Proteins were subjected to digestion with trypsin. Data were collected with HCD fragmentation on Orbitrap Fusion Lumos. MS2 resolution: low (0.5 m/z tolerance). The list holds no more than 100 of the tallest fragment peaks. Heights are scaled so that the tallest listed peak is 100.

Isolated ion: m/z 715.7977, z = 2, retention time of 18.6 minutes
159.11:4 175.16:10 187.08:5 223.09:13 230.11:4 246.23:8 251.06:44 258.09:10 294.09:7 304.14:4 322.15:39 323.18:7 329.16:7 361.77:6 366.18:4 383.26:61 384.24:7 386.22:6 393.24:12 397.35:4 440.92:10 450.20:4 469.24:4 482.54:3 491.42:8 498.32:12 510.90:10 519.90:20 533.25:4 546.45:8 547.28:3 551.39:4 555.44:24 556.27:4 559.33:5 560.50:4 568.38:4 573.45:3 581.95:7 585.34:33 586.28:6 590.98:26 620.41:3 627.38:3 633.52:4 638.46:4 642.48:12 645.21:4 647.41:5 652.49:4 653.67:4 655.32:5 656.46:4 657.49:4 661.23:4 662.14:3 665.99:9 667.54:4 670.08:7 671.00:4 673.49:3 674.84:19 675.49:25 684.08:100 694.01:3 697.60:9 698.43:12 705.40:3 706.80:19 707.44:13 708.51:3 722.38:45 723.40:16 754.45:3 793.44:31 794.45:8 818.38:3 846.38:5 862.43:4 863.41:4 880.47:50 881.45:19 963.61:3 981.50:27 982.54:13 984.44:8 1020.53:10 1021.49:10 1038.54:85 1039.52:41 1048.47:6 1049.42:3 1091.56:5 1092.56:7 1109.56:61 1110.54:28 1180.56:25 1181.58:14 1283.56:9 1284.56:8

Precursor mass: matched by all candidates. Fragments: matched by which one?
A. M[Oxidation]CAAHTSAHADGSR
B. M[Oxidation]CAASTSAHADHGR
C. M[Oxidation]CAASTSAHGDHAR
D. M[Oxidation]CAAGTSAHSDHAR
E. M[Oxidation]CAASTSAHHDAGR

D: M[Oxidation]CAAGTSAHSDHAR. Per candidate, the matched b and y ions number 14 for A, 12 for B, 16 for C, 28 for D and 12 for E.

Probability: 0.99
Ions assigned: y1 (175.16) | a2 (223.09) | y2 (246.23) | b2 (251.06) | a3 (294.09) | b3-H2O (304.14) | b3 (322.15) | y3-NH3 (366.18) | y3 (383.26) | y3 isotope (384.24) | b4 (393.24) | y7++ (397.35) | y8++ (440.92) | b5 (450.20) | y9++ (491.42) | y4 (498.32) | y10-H2O++ (510.90) | y10++ (519.90) | b6-H2O (533.25) | b6 (551.39) | y11++ (555.44) | y5-NH3 (568.38) | y5 (585.34) | y5 isotope (586.28) | y12++ (590.98) | y13++ (642.48) | y6-NH3 (705.40) | parent-H2O++ (706.80) | y6 (722.38) | y6 isotope (723.40) | y7 (793.44) | y7 isotope (794.45) | a9 (818.38) | b9 (846.38) | y8-H2O (862.43) | y8 (880.47) | y8 isotope (881.45) | y9 (981.50) | y9 isotope (982.54) | y10-H2O (1020.53) | y10 (1038.54) | y10 isotope (1039.52) | b11 (1048.47) | b11 isotope (1049.42) | y11-H2O (1091.56) | y11-NH3 (1092.56) | y11 (1109.56) | y11 isotope (1110.54) | y12 (1180.56) | y12 isotope (1181.58) | y13 (1283.56) | y13 isotope (1284.56)